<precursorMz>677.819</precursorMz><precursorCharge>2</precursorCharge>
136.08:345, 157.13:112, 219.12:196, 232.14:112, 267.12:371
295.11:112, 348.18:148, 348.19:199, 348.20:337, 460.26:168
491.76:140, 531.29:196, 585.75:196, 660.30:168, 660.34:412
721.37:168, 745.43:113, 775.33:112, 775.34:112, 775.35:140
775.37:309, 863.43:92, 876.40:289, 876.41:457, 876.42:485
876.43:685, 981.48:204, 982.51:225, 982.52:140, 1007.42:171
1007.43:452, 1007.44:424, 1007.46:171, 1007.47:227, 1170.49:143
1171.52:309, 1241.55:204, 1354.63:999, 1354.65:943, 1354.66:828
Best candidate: LAYMTDEAVEGR, 99%
Mods: none | Calculated monoisotopic mass: 1353.6235 Da | Share of listed intensity explained: 35% | Cleavages seen: 9 of 11 | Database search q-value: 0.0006 | Neutral mass: 1353.623 Da
Matched peaks: 136.08 imm Y; 157.13 a(2)+; 232.14 y(2)+; 348.19 b(3)+; 460.26 y(4)+; 531.29 y(5)+; 585.75 y(10)++; 660.34 y(6)+; 775.35 y(7)+; 876.41 y(8)+; 1007.44 y(9)+; 1170.49 y(10)+; 1241.55 y(11)+; 1354.63 p+

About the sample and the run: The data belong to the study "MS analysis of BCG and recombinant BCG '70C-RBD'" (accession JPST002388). Sample conditions: organism: Mycobacterium bovis BCG; medium: Sauton medium; extract: SDS-PAGE gel band, in-gel trypsin digest. The enzyme used for digestion was trypsin. Spectra were acquired on TripleTOF 5600.